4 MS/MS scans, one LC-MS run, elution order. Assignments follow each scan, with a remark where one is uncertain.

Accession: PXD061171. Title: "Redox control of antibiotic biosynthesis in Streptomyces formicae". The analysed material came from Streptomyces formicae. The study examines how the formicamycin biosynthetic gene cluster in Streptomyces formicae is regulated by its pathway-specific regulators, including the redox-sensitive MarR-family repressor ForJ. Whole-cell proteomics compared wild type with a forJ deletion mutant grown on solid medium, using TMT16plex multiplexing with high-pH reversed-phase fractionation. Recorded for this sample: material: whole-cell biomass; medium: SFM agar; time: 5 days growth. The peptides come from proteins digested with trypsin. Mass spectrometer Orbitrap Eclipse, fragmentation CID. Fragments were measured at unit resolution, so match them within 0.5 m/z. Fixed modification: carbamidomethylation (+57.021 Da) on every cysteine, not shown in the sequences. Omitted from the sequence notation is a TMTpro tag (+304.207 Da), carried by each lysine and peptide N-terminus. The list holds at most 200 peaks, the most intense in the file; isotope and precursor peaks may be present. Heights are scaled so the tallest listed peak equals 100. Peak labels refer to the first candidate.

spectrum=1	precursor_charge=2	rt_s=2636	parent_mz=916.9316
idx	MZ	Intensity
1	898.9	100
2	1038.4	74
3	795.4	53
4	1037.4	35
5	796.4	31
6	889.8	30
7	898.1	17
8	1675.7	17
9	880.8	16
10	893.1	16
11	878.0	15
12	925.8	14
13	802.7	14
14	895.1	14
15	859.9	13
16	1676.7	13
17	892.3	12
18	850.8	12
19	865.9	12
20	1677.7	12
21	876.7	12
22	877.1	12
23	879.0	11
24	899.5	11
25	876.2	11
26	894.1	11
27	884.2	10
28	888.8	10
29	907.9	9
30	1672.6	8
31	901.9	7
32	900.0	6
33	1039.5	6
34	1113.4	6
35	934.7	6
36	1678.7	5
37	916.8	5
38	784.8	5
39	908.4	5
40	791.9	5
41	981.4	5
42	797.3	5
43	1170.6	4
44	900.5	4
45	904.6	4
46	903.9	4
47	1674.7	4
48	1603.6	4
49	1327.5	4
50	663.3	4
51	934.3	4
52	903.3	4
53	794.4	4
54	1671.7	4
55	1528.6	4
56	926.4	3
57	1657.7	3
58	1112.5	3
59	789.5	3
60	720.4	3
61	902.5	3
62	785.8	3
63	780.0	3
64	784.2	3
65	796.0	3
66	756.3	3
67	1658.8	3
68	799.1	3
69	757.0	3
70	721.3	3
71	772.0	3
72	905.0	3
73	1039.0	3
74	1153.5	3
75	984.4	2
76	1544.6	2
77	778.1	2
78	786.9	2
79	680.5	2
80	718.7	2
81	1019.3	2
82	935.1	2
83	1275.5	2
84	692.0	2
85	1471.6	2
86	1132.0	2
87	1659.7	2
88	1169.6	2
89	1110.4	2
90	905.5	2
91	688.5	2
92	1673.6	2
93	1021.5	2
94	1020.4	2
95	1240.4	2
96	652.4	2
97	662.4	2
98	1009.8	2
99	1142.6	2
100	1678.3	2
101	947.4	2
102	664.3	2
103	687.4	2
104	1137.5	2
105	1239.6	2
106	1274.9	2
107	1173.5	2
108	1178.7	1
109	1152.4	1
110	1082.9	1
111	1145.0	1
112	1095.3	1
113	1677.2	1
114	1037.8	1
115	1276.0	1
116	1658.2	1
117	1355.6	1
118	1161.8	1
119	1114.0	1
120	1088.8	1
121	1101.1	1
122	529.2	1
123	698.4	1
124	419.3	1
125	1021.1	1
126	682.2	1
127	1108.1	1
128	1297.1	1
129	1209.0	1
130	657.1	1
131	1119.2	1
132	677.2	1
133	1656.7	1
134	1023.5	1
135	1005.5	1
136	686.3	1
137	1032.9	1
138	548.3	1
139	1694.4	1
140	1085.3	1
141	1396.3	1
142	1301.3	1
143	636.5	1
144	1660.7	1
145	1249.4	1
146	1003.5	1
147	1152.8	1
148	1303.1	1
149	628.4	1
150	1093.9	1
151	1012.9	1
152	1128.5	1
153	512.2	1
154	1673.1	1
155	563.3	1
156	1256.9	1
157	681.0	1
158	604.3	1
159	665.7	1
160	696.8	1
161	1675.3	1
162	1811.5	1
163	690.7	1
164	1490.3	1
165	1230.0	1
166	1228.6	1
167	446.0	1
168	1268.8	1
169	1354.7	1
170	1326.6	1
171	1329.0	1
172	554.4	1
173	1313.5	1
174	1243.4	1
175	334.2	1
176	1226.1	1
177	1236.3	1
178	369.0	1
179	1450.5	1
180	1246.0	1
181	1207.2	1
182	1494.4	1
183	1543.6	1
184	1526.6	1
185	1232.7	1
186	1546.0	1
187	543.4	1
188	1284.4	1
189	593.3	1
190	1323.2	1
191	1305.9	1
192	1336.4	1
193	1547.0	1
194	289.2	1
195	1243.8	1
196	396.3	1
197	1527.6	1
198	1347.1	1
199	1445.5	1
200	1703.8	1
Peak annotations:
884.2  y8
981.4  y9 +P
1038.4  y10 +G
1153.5  y11 +D
1327.5  y13 +SS
1471.6  y15 +GS
680.5  b5
795.4  b6 +D
1112.5  b9 +GPY
1169.6  b10 +G
1544.6  b13 +PYN(+0.98)
907.9  precursor-H2O 2+
Best match: GGSSSDGPYGPYN(+0.98)GGR
Confidence: 0.45

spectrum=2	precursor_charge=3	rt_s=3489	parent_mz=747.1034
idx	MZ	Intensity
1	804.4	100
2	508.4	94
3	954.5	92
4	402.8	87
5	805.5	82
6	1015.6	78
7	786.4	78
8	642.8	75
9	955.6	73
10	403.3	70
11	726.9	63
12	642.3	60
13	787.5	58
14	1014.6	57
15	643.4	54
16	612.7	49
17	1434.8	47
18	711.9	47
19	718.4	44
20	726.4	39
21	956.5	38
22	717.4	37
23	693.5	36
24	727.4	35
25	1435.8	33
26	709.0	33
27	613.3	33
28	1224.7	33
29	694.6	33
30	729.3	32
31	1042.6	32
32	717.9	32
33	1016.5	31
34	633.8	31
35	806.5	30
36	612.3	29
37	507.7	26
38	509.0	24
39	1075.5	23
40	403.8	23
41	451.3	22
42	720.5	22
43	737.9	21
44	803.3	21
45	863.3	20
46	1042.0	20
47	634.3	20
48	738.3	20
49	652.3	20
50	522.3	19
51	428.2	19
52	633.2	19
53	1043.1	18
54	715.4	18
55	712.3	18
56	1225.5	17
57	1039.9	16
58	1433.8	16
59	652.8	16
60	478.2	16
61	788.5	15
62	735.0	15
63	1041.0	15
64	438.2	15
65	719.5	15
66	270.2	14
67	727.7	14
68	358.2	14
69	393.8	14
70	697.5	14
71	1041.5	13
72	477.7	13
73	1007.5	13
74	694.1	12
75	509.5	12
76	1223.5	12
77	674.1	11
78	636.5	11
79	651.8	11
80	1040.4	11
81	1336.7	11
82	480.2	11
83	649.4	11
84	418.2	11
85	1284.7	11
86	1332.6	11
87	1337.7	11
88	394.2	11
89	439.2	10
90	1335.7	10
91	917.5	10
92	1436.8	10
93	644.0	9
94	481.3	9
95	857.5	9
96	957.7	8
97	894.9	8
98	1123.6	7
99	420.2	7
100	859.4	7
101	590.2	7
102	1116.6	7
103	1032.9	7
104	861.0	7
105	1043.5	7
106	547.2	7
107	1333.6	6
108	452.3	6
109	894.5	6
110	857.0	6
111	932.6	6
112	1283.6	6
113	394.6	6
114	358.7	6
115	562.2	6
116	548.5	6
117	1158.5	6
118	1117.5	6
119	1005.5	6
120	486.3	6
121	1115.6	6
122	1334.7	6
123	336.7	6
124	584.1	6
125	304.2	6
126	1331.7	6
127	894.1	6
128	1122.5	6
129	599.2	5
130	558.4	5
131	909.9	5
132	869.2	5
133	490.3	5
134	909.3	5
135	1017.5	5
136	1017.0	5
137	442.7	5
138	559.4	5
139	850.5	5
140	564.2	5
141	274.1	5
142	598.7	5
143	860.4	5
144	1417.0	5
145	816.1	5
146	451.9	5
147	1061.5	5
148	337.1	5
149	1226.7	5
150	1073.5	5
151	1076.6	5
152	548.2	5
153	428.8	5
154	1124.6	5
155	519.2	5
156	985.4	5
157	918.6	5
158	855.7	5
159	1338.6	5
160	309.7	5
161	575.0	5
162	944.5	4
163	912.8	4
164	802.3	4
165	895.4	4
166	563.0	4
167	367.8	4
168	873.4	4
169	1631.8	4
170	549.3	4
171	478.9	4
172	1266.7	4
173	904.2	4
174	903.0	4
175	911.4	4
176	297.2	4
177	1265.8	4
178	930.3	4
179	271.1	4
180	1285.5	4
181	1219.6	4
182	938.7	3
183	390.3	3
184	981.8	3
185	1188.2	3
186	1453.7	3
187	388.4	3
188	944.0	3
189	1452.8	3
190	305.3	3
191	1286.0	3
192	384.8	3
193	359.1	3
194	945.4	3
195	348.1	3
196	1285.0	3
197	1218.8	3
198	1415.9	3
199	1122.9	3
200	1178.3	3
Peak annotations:
451.3  y1 +K
508.4  y2 +G
636.5  y3 +Q
804.4  y5 +PA
402.8  y5 2+
917.5  y6 +I
1014.6  y7 +P
1115.6  y8 +T
642.8  y10 2+ +PA
726.9  y12 2+ +PA
547.2  b4
715.4  b6 +PA
786.4  b7 +A
954.5  b9 +PA
477.7  b9 2+
1122.5  b11 +PA
1223.5  b12 +T
612.7  b12 2+
1433.8  b14 +PI
717.4  b14 2+
918.6  y6 iso1
Best match: GGAGPAAPAPATPIPAQGK as its M+2 isotope
Confidence: 0.99

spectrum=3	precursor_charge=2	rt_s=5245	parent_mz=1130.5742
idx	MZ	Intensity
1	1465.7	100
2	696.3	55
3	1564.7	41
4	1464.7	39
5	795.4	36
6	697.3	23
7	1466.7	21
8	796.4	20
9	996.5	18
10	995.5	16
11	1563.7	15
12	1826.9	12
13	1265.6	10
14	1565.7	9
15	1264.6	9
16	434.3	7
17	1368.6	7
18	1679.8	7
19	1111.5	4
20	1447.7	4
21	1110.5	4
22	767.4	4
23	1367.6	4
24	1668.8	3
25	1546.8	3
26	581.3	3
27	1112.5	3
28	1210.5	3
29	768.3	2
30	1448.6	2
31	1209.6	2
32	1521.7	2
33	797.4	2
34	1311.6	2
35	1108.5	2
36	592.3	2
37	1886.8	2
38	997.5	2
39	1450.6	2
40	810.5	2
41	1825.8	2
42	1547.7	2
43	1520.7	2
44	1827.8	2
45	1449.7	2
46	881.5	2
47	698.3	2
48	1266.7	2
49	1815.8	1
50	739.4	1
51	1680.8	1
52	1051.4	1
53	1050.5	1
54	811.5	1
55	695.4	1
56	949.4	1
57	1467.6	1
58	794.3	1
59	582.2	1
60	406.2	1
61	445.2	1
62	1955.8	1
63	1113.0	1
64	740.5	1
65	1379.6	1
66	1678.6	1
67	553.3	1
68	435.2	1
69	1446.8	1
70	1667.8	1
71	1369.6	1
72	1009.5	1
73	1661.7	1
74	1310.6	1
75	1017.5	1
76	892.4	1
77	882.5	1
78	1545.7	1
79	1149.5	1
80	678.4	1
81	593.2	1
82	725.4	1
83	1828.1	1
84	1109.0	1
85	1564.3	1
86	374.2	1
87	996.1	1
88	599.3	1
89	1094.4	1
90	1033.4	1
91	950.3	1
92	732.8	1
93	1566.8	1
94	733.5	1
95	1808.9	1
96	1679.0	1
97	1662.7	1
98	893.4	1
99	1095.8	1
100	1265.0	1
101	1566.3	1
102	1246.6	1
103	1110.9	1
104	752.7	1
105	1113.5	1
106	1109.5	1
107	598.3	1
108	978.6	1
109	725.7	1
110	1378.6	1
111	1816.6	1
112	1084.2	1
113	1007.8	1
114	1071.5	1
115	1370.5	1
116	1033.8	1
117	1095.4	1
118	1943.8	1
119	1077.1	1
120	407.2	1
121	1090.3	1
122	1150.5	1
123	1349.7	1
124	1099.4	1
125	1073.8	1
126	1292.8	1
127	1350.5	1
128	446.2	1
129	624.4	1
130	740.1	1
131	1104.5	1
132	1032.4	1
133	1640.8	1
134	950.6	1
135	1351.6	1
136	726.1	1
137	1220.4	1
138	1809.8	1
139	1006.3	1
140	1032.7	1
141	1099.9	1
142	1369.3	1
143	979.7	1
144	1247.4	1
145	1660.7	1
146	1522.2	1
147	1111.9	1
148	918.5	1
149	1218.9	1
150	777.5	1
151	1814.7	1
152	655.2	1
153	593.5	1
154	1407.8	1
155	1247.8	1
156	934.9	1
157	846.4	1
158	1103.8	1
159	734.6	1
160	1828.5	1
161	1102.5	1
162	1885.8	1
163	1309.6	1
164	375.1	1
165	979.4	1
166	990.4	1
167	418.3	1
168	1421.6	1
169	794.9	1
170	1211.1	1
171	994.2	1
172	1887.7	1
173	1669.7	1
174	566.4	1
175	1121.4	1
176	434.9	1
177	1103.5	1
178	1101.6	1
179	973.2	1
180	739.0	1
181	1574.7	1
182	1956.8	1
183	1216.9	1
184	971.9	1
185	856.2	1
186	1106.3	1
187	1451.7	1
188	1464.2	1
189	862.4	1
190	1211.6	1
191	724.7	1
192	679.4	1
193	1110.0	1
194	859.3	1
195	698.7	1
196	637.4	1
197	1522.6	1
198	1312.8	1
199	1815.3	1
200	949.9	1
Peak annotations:
592.3  y6
810.5  y8 +AF
996.5  y10 +N(+0.98)A
1111.5  y11 +D
1210.5  y12 +V
1311.6  y13 +T
1368.6  y14 +G
1465.7  y15 +P
1564.7  y16 +V
1679.8  y17 +D
1826.9  y18 +F
434.3  b1 +E
581.3  b2 +F
696.3  b3 +D
795.4  b4 +V
1264.6  b9
1450.6  b11 +N(+0.98)A
1521.7  b12 +A
1668.8  b13 +F
1886.8  b15 +FA
1447.7  y15-H2O
1546.8  y16-H2O
767.4  a4
582.2  b2 iso1
593.2  y6 iso1
697.3  b3 iso1
796.4  b4 iso1
811.5  y8 iso1
997.5  y10 iso1
1451.7  b11 iso1
1466.7  y15 iso1
1547.7  y16-H2O iso1
1565.7  y16 iso1
1669.7  b13 iso1
1680.8  y17 iso1
1827.8  y18 iso1
1887.7  b15 iso1
Best match: EFDVPGTVDN(+0.98)AAFFAGAAR
Confidence: 0.90

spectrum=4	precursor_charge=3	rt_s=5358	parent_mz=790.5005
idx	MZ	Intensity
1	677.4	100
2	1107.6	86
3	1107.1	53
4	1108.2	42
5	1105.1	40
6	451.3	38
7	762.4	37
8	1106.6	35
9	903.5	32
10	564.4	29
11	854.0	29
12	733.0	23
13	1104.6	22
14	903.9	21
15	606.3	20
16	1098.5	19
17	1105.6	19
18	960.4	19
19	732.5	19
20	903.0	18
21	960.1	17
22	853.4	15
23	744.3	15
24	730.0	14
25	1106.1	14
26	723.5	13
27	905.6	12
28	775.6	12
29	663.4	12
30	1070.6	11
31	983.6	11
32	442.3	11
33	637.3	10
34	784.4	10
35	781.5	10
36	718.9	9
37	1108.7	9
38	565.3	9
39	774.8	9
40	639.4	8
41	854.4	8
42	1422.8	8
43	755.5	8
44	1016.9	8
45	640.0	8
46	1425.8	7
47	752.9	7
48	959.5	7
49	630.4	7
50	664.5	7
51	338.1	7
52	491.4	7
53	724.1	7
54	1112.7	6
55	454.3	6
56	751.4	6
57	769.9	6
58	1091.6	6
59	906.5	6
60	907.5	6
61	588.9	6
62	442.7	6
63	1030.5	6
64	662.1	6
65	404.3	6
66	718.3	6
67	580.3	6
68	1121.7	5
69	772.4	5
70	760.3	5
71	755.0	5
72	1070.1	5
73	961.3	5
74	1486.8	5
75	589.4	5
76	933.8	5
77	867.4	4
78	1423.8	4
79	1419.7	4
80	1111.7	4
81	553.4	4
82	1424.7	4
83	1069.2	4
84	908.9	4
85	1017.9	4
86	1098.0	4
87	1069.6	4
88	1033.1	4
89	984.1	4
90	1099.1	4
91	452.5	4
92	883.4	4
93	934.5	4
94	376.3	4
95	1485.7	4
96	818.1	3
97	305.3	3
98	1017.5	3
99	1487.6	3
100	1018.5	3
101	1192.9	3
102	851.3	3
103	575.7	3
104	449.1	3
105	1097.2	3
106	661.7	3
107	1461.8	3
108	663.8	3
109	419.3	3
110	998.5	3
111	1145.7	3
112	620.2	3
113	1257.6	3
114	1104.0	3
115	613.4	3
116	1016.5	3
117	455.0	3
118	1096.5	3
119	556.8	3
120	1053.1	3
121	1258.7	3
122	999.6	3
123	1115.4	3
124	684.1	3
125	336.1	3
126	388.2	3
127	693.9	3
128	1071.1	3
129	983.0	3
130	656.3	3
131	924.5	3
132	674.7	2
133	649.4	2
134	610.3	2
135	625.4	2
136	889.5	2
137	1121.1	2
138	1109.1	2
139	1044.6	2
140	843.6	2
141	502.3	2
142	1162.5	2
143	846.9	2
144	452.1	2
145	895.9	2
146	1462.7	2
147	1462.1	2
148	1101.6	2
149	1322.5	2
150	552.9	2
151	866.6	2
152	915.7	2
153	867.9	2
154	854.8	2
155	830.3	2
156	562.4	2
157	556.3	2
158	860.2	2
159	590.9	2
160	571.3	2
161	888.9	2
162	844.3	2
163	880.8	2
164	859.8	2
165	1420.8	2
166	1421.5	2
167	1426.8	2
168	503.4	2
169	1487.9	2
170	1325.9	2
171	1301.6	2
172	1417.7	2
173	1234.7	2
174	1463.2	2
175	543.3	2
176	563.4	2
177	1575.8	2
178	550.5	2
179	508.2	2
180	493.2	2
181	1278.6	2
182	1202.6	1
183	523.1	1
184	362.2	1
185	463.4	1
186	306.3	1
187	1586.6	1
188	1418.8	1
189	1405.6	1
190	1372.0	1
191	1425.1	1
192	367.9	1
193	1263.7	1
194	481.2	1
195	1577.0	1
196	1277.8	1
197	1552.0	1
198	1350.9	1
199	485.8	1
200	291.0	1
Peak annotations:
451.3  y1 +K
564.4  y2 +I
663.4  y3 +V
905.6  y5 +IE
1091.6  y6 +W
639.4  b7 2+
732.5  b8 2+ +W
854.0  b10 2+ +IE
903.5  b11 2+ +V
960.1  b12 2+ +I
775.6  y4-NH3
723.5  b8-H2O 2+
784.4  precursor-H2O 3+
452.1  y1 iso1
565.3  y2 iso1
906.5  y5 iso1
Best match: GKLPTATWIEVIK as its M+1 isotope
Confidence: 0.99